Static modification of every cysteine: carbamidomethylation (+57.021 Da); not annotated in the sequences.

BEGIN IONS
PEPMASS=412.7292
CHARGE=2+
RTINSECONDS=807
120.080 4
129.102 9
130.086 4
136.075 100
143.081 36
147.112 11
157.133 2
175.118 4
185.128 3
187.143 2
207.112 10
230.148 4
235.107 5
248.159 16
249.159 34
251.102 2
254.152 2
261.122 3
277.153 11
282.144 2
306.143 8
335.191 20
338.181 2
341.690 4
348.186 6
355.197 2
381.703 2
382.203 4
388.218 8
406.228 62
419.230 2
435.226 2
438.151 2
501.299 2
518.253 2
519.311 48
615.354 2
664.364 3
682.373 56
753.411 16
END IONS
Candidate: AAYIASTK
Reliability: 99%
Alternative assignments: none
Elemental formula: C37H61N9O12
Monoisotopic mass: 823.4440 Da
Cleavages seen: 7 of 7
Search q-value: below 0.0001
Protein's organism: Caenorhabditis elegans
Peak assignments:
129.10 y1-H2O
130.09 y1-NH3
136.08 Imm-Y
143.08 b2
147.11 y1
157.13 int(IA-CO)
185.13 int(IA)
207.11 int(AY-CO)
230.15 y2-H2O
235.11 int(AY)
248.16 y2
249.16 int(YI-CO)
277.15 int(YI)
306.14 b3
335.19 y3
341.69 y6++
388.22 y4-H2O
406.23 y4
419.23 b4
501.30 y5-H2O
519.31 y5
664.36 y6-H2O
682.37 y6
753.41 y7

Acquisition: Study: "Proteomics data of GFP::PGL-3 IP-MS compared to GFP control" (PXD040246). Sample species: Caenorhabditis elegans. Sample details: material: embryos; treatment: heat stress (26 °C); extract: GFP-Trap immunoprecipitation. Proteolysis was carried out with trypsin. Run on Orbitrap Exploris 480, fragmented with HCD.